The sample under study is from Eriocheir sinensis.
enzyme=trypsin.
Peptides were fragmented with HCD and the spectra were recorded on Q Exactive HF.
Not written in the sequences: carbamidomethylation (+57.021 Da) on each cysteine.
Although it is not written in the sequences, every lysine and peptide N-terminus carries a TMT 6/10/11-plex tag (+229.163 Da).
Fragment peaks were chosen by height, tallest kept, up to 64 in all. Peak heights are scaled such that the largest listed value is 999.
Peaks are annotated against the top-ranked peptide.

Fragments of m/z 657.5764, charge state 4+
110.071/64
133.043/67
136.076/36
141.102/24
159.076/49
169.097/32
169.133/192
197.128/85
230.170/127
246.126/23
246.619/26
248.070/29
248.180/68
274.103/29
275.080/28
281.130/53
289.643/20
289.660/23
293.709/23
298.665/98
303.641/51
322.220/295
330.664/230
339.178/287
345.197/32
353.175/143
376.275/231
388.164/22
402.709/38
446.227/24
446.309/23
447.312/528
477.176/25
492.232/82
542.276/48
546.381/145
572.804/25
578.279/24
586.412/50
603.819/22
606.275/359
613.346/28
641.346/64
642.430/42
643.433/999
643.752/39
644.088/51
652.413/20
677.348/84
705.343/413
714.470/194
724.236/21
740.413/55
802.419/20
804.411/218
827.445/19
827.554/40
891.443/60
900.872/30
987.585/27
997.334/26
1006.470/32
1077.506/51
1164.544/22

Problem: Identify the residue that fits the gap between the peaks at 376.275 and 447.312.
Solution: That is a gap of 71.037, so it matches alanine (A) (residue mass 71.037).

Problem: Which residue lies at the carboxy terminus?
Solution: K, that is, lysine.

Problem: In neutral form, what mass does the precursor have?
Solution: It is 2626.276 Da, since (m/z − 1.00728) × 4 gives that value.

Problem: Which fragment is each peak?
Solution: {"376.28": "y1", "447.31": "y2", "546.38": "y3", "643.43": "y4", "322.22": "y4++", "714.47": "y5", "827.55": "y6", "987.59": "y7", "345.20": "b1", "492.23": "b2", "606.28": "b3", "705.34": "b4", "804.41": "b5", "891.44": "b6", "1006.47": "b7", "1077.51": "b8", "1164.54": "b9", "542.28": "b3-CH4SO", "641.35": "b4-CH4SO", "740.41": "b5-CH4SO", "827.45": "b6-CH4SO", "578.28": "a3", "677.35": "a4", "141.10": "internal AP-CO", "159.08": "internal AS", "169.10": "internal AP", "169.13": "internal PV-CO", "197.13": "internal PV", "248.07": "internal SC", "274.10": "internal SN[Deamidated]A", "275.08": "internal NC", "388.16": "internal NCL", "477.18": "internal CTTN", "133.04": "imm. C(cam)", "230.17": "cleaved tag"}

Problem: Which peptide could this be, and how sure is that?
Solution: DM[Oxidation]NVVSN[Deamidated]ASCTTNCLAPVAK [almost certain, 99%]

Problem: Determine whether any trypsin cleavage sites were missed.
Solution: None present.

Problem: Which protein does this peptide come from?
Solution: Glyceraldehyde-3-phosphate dehydrogenase (D7RF64), residues 140 to 159.